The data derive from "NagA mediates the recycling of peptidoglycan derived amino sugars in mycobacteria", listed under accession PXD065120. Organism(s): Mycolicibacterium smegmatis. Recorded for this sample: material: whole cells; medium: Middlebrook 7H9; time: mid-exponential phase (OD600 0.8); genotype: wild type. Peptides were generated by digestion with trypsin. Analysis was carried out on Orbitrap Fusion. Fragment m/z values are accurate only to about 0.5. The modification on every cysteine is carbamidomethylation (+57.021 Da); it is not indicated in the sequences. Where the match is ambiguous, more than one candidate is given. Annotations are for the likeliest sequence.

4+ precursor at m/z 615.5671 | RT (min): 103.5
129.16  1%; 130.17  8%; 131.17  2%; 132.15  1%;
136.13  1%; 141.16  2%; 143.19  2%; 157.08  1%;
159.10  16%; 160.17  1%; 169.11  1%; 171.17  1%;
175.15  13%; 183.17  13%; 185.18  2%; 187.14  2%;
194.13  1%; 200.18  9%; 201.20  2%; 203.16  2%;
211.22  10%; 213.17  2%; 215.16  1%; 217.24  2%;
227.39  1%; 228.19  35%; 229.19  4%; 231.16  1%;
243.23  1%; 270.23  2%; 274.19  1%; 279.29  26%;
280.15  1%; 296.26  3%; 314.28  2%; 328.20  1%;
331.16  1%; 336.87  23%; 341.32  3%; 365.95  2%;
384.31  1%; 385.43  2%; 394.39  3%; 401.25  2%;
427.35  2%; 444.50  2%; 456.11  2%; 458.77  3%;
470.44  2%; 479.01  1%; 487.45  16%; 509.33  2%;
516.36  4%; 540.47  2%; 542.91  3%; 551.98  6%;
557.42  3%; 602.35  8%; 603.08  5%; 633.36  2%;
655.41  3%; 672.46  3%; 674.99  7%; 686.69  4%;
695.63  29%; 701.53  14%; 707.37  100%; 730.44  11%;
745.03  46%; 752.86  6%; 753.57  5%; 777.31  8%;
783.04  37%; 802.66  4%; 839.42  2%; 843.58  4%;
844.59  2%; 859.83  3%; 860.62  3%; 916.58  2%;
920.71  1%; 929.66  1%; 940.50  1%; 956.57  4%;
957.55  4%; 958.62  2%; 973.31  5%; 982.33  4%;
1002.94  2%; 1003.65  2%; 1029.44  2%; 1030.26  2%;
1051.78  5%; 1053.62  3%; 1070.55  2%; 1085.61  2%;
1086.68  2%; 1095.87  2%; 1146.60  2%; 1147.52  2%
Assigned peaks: 175.15 is y1 +R, 444.50 is y3 +LR, 557.42 is y4 +L, 279.29 is y4++, 672.46 is y5 +D, 336.87 is y5++, 394.39 is y6++ +D, 487.45 is y7++ +W, 551.98 is y8++ +E, 602.35 is y9++ +T, 695.63 is y10++ +W, 752.86 is y11++ +D, 802.66 is y12++ +V, 707.37 is y16+++, 745.03 is y17+++ +L, 783.04 is y18+++ +N, 228.19 is b2 +LN, 341.32 is b3 +L, 314.28 is y2-NH3, 427.35 is y3-NH3, 655.41 is y5-NH3, 956.57 is y7-NH3, 211.22 is b2-NH3, 200.18 is a2, 159.10 is immonium W
Sequence: LNLPFRDVDWTEWDDLLRR (high, 99%)
PTMs: none; Monoisotopic mass: 2458.2393 Da; Precursor error: -0.0 ppm; Matched intensity: 66%; Cleavages seen: 14 of 18; Protein match: CTP synthase (pyrG, A0QYQ7); Precursor neutral mass: 2458.239 Da; Residues the ladder does not order: P4-D7, L17-R18